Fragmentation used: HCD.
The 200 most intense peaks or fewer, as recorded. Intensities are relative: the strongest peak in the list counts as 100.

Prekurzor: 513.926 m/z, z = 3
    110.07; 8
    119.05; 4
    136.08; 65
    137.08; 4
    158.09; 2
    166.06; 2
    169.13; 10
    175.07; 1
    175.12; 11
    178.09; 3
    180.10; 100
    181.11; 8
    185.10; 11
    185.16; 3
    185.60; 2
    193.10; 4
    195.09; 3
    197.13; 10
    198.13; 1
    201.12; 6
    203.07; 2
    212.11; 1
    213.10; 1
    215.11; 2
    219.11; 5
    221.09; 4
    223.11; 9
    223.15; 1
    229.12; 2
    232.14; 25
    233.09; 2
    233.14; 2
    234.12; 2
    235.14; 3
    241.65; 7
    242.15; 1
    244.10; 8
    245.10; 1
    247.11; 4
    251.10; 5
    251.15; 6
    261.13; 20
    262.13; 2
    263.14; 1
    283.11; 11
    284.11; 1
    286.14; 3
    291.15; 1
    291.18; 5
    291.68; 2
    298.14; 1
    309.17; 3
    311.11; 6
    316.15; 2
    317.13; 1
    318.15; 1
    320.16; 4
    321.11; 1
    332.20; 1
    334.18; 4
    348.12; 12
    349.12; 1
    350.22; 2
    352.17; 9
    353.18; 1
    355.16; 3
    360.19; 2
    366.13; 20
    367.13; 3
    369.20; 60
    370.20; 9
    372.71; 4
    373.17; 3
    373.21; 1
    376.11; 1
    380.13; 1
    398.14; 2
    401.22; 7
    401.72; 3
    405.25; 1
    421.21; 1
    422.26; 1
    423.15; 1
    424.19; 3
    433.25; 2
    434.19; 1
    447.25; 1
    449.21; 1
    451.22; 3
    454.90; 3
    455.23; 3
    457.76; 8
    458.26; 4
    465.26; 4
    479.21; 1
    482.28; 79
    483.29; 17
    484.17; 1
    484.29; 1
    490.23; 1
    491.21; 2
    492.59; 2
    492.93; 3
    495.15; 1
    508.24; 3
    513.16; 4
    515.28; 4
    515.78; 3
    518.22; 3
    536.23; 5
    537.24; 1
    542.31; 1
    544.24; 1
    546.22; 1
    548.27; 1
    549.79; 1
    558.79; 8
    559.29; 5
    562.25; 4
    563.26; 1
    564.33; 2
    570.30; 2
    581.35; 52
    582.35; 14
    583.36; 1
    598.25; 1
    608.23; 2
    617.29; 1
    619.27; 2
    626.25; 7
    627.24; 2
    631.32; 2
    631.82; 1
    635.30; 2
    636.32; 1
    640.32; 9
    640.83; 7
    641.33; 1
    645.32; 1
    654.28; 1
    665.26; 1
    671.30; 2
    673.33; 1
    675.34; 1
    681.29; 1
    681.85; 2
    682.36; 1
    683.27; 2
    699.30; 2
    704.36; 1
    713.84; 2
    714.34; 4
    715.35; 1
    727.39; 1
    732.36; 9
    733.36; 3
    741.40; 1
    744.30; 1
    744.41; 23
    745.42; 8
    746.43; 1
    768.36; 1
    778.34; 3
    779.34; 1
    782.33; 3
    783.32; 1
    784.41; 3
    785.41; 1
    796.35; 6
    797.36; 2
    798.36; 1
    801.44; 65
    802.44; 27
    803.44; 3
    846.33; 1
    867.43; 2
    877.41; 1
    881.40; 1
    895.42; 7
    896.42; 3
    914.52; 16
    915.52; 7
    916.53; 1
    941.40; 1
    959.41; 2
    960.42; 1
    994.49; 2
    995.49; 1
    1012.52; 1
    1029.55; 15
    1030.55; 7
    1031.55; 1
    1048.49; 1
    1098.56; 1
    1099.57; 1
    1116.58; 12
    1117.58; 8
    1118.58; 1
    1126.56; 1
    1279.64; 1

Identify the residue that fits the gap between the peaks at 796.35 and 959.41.
The distance between the peaks is 163.06, which fits the residue mass of tyrosine (Y), 163.06.

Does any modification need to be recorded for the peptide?
Yes, as follows: oxidation on M2.

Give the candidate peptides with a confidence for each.
LM[+15.9949]YSDLGYVIHGR (prob. 0.99)

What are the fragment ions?
imm(H) 110.07
imm(Y) 136.08
imm(Y) isotope 137.08
y1-NH3 158.09
int. SD-CO 175.07
y1 175.12
y3++ 185.10
y3++ isotope 185.60
int. GY-CO 193.10
int. HG 195.09
b2-CH4SO 197.13
b2-CH4SO isotope 198.13
int. DL-CO 201.12
int. SD 203.07
y2-NH3 215.11
int. GY 221.09
int. YS-CO 223.11
int. IH-CO 223.15
int. DL 229.12
y2 232.14
int. YS-H2O 233.09
y2 isotope 233.14
int. YV-CO 235.14
y4++ 241.65
y4++ isotope 242.15
int. YS 251.10
int. IH 251.15
b2 261.13
b2 isotope 262.13
int. YV 263.14
int. M[+15.9949]Y-CO 283.11
int. M[+15.9949]Y-CO isotope 284.11
int. DLG 286.14
y5++ 291.18
y5++ isotope 291.68
int. SDL-H2O 298.14
int. M[+15.9949]Y 311.11
int. SDL 316.15
int. GYV 320.16
int. LGY 334.18
int. YSD-H2O 348.12
int. YSD-H2O isotope 349.12
int. VIH 350.22
y3-NH3 352.17
y3-NH3 isotope 353.18
b3-CH4SO 360.19
int. YSD 366.13
int. YSD isotope 367.13
y3 369.20
y3 isotope 370.20
y6++ 372.71
int. SDLG 373.17
y6++ isotope 373.21
int. M[+15.9949]YS-H2O 380.13
int. M[+15.9949]YS 398.14
y7++ 401.22
y7++ isotope 401.72
b3 424.19
int. LGYV 433.25
y8++ 457.76
y8++ isotope 458.26
y4-NH3 465.26
int. YSDL 479.21
y4 482.28
y4 isotope 483.29
y4 2nd isotope 484.29
precursor-CH4SO+++ 492.59
precursor-CH4SO+++ isotope 492.93
int. M[+15.9949]YSD 513.16
y10-H2O++ 549.79
y10++ 558.79
y10++ isotope 559.29
b5-CH4SO 562.25
y5-NH3 564.33
y5 581.35
y5 isotope 582.35
y5 2nd isotope 583.36
a5 598.25
b5-H2O 608.23
b5 626.25
y11-H2O++ 631.32
y11-H2O++ isotope 631.82
y11++ 640.32
y11++ isotope 640.83
y11++ 2nd isotope 641.33
b6-CH4SO 675.34
y12-CH4SO++ 681.85
y12++ 713.84
y6-NH3 727.39
b7-CH4SO 732.36
b7-CH4SO isotope 733.36
y6 744.41
y6 isotope 745.42
y6 2nd isotope 746.43
a7 768.36
b7-H2O 778.34
b7-H2O isotope 779.34
y7-NH3 784.41
b7 796.35
b7 isotope 797.36
b7 2nd isotope 798.36
y7 801.44
y7 isotope 802.44
y7 2nd isotope 803.44
b8-CH4SO 895.42
b8-CH4SO isotope 896.42
y8 914.52
y8 isotope 915.52
y8 2nd isotope 916.53
b8-H2O 941.40
b8 959.41
b8 isotope 960.42
b9-CH4SO 994.49
b9-CH4SO isotope 995.49
y9-NH3 1012.52
y9 1029.55
y9 isotope 1030.55
y9 2nd isotope 1031.55
y10-H2O 1098.56
y10-H2O isotope 1099.57
y10 1116.58
y10 isotope 1117.58
y10 2nd isotope 1118.58
y11 1279.64